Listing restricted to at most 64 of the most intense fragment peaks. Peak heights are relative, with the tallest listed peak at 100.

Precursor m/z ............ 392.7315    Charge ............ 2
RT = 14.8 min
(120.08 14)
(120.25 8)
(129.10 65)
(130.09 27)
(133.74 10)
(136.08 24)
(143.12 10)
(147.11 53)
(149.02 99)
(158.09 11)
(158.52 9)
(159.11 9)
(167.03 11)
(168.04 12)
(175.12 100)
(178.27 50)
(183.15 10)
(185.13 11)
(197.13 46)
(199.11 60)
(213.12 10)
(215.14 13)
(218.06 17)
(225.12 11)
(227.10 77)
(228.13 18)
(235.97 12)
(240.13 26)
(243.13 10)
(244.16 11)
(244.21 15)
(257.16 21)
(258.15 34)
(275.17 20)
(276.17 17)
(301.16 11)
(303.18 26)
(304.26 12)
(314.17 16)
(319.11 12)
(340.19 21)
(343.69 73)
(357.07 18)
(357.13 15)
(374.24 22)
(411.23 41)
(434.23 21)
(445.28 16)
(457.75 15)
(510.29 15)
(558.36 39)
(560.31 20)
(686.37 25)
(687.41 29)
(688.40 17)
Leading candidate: PELAVQK
Assignment confidence: 0.99
Modifications: none
Formula: C35H61N9O11
Theoretical neutral mass: 783.4491 Da
Error: -0.8 ppm
Matched intensity: 39%
Cleavages seen: 6 of 6
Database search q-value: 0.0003
Species: Mus musculus
Precursor neutral mass: 783.448 Da
Order taken from the database: none
Peak assignments: 147.11: y1 +K | 275.17: y2 +Q | 374.24: y3 +V | 445.28: y4 +A | 558.36: y5 +L | 687.41: y6 +E | 227.10: b2 +PE | 340.19: b3 +L | 411.23: b4 +A | 510.29: b5 +V | 129.10: y1-H2O | 130.09: y1-NH3 | 257.16: y2-H2O | 258.15: y2-NH3 | 199.11: a2 | 314.17: int ELA

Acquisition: Sample origin: Mus musculus. Sample details: material: brain; time: adult; extract: 80S ribosome (monosome) proteins. Peptides were generated by digestion with trypsin. Fragmentation was carried out by HCD, with Orbitrap Fusion Lumos as the instrument.